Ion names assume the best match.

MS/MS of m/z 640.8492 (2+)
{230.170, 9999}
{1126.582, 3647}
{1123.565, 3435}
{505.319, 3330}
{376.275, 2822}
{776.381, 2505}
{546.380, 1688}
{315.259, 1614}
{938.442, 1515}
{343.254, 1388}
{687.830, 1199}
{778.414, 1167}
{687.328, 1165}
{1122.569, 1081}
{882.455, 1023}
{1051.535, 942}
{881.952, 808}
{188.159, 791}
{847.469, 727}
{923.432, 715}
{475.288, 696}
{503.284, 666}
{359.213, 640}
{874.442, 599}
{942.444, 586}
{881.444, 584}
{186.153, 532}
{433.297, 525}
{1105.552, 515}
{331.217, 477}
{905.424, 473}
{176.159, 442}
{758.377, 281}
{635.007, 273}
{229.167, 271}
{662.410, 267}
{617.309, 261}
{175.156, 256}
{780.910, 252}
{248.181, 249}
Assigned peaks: 230.17 [intact tag], 315.26 [a1], 343.25 [b1], 376.28 [y1], 475.29 [a2], 503.28 [b2], 505.32 [y2], 758.38 [b5-18], 776.38 [b5], 778.41 [y5], 905.42 [b6], 938.44 [y6]
Proposed peptide: [TMT6plex]-LC[Carbamidomethyl]GTDEK[TMT6plex] (prob. 95%)
Modified residues: a TMT 6/10/11-plex tag on the N-terminus, carbamidomethylation on C2 and a TMT 6/10/11-plex tag on K7 | Molecular formula: C48[13C]8H95N11[15N]2O18S | Mass error: -0.7 ppm | Precursor neutral mass: 1279.684 Da | Stretches of unproven order: G3-D5

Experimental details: The sample originates from Homo sapiens. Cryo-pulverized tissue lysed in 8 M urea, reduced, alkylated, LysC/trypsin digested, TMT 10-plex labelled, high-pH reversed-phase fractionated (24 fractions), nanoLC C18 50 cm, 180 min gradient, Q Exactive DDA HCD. Sample conditions: material: lung tissue; clinical group: never-smoker lung adenocarcinoma without EGFR or ALK alteration; extract: tryptic peptides, high-pH reversed-phase fraction, global proteome; fraction: 14. Protease used: trypsin. Instrument: Q Exactive, HCD.